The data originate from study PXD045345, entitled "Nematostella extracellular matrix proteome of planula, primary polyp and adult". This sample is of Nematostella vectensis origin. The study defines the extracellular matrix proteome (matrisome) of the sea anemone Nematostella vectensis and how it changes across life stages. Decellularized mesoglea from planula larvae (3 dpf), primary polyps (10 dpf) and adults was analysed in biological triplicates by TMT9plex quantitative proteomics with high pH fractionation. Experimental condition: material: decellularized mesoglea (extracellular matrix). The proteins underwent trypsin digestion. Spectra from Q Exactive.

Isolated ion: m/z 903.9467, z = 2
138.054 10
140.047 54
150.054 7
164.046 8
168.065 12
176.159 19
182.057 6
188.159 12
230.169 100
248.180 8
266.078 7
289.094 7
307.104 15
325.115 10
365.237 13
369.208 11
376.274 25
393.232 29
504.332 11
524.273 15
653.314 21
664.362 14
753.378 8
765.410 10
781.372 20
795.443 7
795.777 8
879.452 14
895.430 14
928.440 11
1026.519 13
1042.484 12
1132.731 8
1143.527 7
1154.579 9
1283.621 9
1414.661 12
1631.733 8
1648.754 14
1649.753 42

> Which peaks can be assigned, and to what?
y(1) +K[+229.1629] at 376.274, y(2) +Q at 504.332, y(3) +C[+57.0215] at 664.362, y(4) +T at 765.410, y(5) +N at 879.452, y(6) +F at 1026.519, y(7) +Q at 1154.579, y(8) +E at 1283.621, y(9) +M at 1414.661, b(1) +[+229.1629]-Y at 393.232, b(2) +M at 524.273, b(3) +E at 653.314, b(4) +Q at 781.372, b(5) +F at 928.440, b(6) +N at 1042.484, b(7) +T at 1143.527, a(1) at 365.237, a(4) at 753.378, p-NH3²⁺ at 895.430, internal C[+57.0215]Q at 289.094, tag ion at 230.169

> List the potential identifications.
[+229.1629]-YMEQFNTC[+57.0215]QK[+229.1629]
Match probability: 99%